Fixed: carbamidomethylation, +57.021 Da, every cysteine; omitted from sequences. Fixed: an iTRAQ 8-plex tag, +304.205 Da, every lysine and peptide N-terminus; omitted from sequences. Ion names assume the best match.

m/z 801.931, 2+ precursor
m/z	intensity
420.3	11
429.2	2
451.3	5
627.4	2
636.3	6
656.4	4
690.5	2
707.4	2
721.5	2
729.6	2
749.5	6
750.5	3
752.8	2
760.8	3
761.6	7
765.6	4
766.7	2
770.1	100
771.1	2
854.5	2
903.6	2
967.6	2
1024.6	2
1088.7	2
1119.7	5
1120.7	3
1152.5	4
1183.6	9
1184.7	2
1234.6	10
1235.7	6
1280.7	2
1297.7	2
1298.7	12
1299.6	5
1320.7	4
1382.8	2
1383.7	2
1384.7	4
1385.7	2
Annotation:
451.3 y1
707.4 y3
854.5 y4
967.6 y5
1183.6 y7
420.3 b1
636.3 b3
749.5 b4
1024.6 b6
1152.5 b7
690.5 y3-NH3
721.5 a4
750.5 b4 iso1
1184.7 y7 iso1
Best candidate: DSEIM[Oxidation]QQK
Match probability: 99%
Modifications: oxidation on M5
Elemental formula: C53[13C]14H115N17[15N]2O23S
Theoretical neutral mass: 1601.8544 Da
Share of listed intensity explained: 24%
Bonds covered: 6 of 7
From protein: Small EDRK-rich factor 1 (Serf1, A0A096MK48)
Neutral mass: 1601.847 Da
Order taken from the database: S2-E3

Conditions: Organism: Rattus rattus. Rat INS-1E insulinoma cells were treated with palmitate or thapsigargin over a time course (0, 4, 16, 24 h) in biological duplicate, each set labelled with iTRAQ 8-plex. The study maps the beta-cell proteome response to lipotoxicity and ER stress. Sample conditions: material: INS-1E insulinoma cells; strain: INS-1E. Peptides were produced with trypsin as the protease. Fragment spectra were generated by CID and measured on LTQ Orbitrap Velos. Low-resolution MS/MS; allow 0.5 m/z on fragment masses.